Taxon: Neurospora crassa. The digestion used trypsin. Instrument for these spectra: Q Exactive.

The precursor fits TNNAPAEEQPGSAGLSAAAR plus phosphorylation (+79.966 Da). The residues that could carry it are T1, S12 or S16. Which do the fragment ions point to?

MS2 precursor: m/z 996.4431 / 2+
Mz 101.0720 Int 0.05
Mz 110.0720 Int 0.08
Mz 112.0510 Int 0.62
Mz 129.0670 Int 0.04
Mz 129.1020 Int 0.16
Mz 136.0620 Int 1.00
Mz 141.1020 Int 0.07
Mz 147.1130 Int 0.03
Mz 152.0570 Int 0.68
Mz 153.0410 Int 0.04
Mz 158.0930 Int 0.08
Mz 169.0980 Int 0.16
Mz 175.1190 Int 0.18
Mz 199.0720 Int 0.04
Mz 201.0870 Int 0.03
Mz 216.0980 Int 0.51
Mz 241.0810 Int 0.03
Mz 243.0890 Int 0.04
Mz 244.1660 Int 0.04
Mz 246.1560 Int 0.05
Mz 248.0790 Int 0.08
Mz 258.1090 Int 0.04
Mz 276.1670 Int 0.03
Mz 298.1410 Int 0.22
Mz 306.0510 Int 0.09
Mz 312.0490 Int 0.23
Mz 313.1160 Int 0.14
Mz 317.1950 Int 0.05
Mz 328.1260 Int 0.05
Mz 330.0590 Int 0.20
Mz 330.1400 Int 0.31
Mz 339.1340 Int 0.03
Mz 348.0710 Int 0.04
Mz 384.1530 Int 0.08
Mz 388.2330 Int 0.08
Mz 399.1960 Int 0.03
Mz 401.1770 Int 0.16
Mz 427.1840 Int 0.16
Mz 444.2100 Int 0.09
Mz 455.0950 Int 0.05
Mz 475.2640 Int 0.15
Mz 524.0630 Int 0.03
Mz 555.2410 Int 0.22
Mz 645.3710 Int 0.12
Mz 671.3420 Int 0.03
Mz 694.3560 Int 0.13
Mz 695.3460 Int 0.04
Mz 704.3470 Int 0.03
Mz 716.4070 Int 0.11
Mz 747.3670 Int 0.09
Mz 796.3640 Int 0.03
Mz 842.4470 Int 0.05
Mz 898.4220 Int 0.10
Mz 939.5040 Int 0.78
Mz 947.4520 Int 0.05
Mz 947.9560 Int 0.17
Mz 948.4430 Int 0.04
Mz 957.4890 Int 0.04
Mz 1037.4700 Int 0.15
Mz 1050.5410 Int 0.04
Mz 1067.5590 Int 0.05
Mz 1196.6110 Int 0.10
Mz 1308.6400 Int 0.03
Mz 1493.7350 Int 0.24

Modified at S12: TNNAPAEEQPGS[Phospho]AGLSAAAR. y5+ at 475.2640, y7+ at 645.3710 and y8+ at 716.4070: consistent with S12, not with S16. S12 accounts for b2+ at 216.0980, b3+ at 330.1400 and b4+ at 401.1770, which T1 cannot do.

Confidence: 0.99
Ion assignments: 939.5040: y11-H3PO4+ | 216.0980: b2+ | 330.1400: b3+ | 1493.7350: y16-H3PO4+ | 555.2410: internal PAEEQ | 298.1410: internal PAE | 175.1190: y1+ | 169.0980: internal AP | 427.1840: internal PAEE | 401.1770: b4+ | 475.2640: y5+ | 1037.4700: y11+ | 313.1160: b3-NH3+ | 645.3710: y7+ | 716.4070: y8+ | 1196.6110: y13-H3PO4+ | 747.3670: y16-H3PO4++ | 384.1530: b4-NH3+ | 158.0930: y1-NH3+ | 388.2330: y4+ | 141.1020: internal AP-CO | 947.4520: prec-H3PO4++ | 101.0720: Imm-Q | 1067.5590: y12-H3PO4+ | 842.4470: y10-H3PO4+ | 317.1950: y3+ | 246.1560: y2+ | 258.1090: internal EQ | 129.0670: internal AG | 199.0720: b2-NH3+ | 201.0870: internal AE | 796.3640: y16++